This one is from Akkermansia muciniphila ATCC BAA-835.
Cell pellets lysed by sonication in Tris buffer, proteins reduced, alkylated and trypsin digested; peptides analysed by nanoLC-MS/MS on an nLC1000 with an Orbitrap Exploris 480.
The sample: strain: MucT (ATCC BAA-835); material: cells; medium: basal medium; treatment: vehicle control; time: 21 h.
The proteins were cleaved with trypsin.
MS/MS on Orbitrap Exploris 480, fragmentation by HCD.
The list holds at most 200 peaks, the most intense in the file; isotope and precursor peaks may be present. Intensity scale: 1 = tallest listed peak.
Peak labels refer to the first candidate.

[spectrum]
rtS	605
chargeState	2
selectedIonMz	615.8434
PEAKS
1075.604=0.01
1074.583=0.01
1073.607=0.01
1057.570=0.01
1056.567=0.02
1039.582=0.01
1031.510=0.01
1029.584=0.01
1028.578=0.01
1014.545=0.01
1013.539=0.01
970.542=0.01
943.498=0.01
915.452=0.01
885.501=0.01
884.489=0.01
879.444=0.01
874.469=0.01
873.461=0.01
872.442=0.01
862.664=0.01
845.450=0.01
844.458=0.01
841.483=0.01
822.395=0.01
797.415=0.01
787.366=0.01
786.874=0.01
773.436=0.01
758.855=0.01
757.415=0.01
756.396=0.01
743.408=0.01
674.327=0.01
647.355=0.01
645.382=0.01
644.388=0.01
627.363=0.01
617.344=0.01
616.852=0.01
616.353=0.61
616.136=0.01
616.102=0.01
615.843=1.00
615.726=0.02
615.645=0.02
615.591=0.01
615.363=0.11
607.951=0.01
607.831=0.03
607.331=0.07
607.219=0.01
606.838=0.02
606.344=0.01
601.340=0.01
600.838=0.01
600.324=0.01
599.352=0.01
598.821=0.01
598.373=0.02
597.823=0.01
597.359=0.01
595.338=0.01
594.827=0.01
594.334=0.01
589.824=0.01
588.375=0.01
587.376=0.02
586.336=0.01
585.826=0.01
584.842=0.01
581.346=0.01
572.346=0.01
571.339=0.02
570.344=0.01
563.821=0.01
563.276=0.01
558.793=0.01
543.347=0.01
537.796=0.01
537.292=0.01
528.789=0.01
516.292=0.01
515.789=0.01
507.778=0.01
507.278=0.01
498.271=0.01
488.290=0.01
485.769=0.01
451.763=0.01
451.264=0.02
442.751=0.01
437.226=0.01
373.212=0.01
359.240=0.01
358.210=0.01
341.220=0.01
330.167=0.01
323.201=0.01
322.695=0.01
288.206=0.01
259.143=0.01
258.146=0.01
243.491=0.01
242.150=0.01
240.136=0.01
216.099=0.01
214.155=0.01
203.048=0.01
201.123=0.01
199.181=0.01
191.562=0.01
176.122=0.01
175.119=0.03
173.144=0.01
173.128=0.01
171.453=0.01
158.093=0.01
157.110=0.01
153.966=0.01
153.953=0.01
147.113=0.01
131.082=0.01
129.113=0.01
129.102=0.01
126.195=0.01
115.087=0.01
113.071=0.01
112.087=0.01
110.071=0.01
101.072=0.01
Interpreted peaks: 175.119 = y1; 288.206 = y2; 359.240 = y3; 488.290 = y4; 644.388 = y5; 322.695 = y5²⁺; 773.436 = y6; 451.264 = y7²⁺; 515.789 = y8²⁺; 201.123 = b2; 330.167 = b3; 743.408 = b6; 872.442 = b7; 943.498 = b8; 1056.567 = b9; 528.789 = b9²⁺; 157.110 = y1-H2O; 158.093 = y1-NH3; 627.363 = y5-NH3; 756.396 = y6-NH3; 884.489 = y7-NH3; 442.751 = y7-NH3²⁺; 1013.539 = y8-NH3; 507.278 = y8-NH3²⁺; 563.821 = y9-NH3²⁺; 173.128 = a2; 844.458 = a7; 1028.578 = a9; 606.838 = precursor-H2O²⁺; 607.331 = precursor-NH3²⁺; 615.843 = precursor²⁺; 240.136 = int. EK-H2O; 258.146 = int. EK; 112.087 = imm(R-NH3); 129.113 = imm(R); 176.122 = y1 iso1; 451.763 = y7²⁺ iso1; 507.778 = y8-NH3²⁺ iso1; 516.292 = y8²⁺ iso1; 607.831 = precursor-NH3²⁺ iso1; 1014.545 = y8-NH3 iso1; 1029.584 = a9 iso1; 1057.570 = b9 iso1
Best hit: SLEKEREALR
Match confidence: secure
Intensity explained: 56%; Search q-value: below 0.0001; Protein's organism: Akkermansia muciniphila; Order not fixed by the main ion series: S1-L2